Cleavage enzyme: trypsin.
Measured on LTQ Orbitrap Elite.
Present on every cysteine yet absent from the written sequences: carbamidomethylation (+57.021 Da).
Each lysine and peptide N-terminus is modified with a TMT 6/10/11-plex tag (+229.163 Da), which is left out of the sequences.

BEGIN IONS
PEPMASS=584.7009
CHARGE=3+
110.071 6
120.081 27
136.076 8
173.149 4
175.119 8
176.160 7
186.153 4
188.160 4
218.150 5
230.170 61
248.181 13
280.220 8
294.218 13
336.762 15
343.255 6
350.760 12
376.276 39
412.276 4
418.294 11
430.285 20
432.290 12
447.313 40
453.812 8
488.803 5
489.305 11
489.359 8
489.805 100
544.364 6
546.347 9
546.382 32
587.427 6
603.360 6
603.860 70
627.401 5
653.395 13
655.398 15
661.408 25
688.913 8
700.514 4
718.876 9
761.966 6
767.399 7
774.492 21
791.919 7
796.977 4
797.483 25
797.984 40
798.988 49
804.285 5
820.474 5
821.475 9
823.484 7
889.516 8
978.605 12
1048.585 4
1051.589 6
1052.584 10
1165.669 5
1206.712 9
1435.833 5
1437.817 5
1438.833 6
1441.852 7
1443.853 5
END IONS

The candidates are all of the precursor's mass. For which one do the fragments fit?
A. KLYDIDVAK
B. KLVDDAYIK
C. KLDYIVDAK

KLYDIDVAK, option A.

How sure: 99%
What each peak is: 489.81 b4++, 603.86 b6++, 230.17 whole tag, 447.31 y2+, 376.28 y1+, 546.38 y3+, 661.41 y4+, 774.49 y5+, 430.29 y2-NH3+, 653.40 b7++, 294.22 b1++, 350.76 b2++, 432.29 b3++, 978.61 b4+, 1052.58 y7+, 1206.71 b6+, 546.35 b5++, 136.08 immonium Y, 889.52 y6+, 688.91 b8++, 587.43 b1+, 1165.67 y8+, 700.51 b2+